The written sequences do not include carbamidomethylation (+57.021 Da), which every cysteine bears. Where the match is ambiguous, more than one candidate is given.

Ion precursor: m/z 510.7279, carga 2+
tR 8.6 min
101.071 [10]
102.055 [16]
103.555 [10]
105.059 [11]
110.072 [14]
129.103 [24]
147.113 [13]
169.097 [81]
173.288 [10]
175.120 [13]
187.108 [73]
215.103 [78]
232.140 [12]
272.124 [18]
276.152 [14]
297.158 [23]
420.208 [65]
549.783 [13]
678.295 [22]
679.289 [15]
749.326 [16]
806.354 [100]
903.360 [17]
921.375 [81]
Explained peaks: 147.113: y1 | 276.152: y2 | 420.208: y4 | 678.295: y6 | 749.326: y7 | 806.354: y8 | 921.375: y9 | 215.103: b2 | 272.124: b3 | 129.103: y1-H2O | 903.360: y9-H2O | 187.108: a2 | 102.055: imm E
Suggested sequence: VDGAEESGEK
Probability: 99%
Chemical formula: C40H65N11O20 | Calculated monoisotopic mass: 1019.4407 Da | Error: +0.5 ppm | Bond coverage: 7 of 9 | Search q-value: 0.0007

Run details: Sample organism: Oryza sativa. The study identifies proteins that bind the rice protein MHZ9 by immunoprecipitation and mass spectrometry. Ethylene-treated etiolated seedlings expressing GFP-MHZ9 were to be compared with wild-type seedlings as negative control. Conditions of this sample: material: etiolated seedlings; treatment: ethylene; dose: 10 μL/L; time: 8 h ethylene, 2-day-old seedlings; extract: GFP-Trap immunoprecipitation. The digest was prepared with trypsin. Instrument: Q Exactive.